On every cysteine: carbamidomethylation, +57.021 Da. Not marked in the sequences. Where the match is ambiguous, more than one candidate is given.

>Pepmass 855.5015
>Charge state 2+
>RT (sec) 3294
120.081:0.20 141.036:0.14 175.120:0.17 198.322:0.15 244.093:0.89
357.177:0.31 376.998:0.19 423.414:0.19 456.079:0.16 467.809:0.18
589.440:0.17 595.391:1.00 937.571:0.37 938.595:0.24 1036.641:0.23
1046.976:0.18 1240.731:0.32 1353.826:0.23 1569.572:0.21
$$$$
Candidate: ENILGFVTQLPPLLR [high, 99%]
Molecular formula: C80H132N20O21 | Explained intensity: 67% | Backbone bonds with an ion: 7 of 14 | Observed mass: 1708.988 Da | Residues whose order the peaks leave open: E1-N2, G5-F6, T8-L10, P11-L14
Peak annotations: 120.081 imm(F), 175.120 y1, 244.093 b2, 357.177 b3, 595.391 y5, 937.571 y8, 1036.641 y9, 1240.731 y11, 1353.826 y12

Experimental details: Species sampled: Oryza sativa. Enzymatic digestion was performed using trypsin. The experiment used Q Exactive as its mass spectrometer.